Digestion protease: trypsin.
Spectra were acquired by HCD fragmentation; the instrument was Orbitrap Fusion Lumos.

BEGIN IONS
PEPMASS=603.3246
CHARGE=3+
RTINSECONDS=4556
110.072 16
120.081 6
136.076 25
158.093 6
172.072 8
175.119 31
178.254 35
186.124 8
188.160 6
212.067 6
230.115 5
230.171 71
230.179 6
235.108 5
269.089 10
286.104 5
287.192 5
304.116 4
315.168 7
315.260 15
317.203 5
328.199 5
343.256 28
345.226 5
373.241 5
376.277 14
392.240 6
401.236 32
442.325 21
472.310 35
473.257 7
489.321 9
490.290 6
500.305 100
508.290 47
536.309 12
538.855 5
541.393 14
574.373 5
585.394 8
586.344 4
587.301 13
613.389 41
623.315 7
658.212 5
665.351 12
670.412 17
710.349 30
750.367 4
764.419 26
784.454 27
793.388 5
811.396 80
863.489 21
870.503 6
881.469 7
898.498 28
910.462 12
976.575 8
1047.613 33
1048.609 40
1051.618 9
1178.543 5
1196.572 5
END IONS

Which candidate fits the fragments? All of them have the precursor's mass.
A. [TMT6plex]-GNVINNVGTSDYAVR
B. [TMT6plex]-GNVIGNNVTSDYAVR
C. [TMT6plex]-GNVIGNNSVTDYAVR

The answer is B. Tally of matched b and y ions: 10 for A, 14 for B and 12 for C.

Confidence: 0.99
Ion assignments: y1 (175.119) | y3 (345.226) | y4 (508.290) | y5 (623.315) | y6 (710.349) | y7 (811.396) | y8 (910.462) | b1 (287.192) | b2 (401.236) | b3 (500.305) | b4 (613.389) | b5 (670.412) | b6 (784.454) | b7 (898.498) | y1-NH3 (158.093) | y3-NH3 (328.199) | y7-H2O (793.388) | y11-NH3 (1178.543) | b7-NH3 (881.469) | a2 (373.241) | a3 (472.310) | a4 (585.394) | a7 (870.503) | int. GN (172.072) | int. YA (235.108) | int. TSD-H2O (286.104) | int. TSD (304.116) | int. NVT (315.168) | imm Y (136.076) | intact tag (230.171)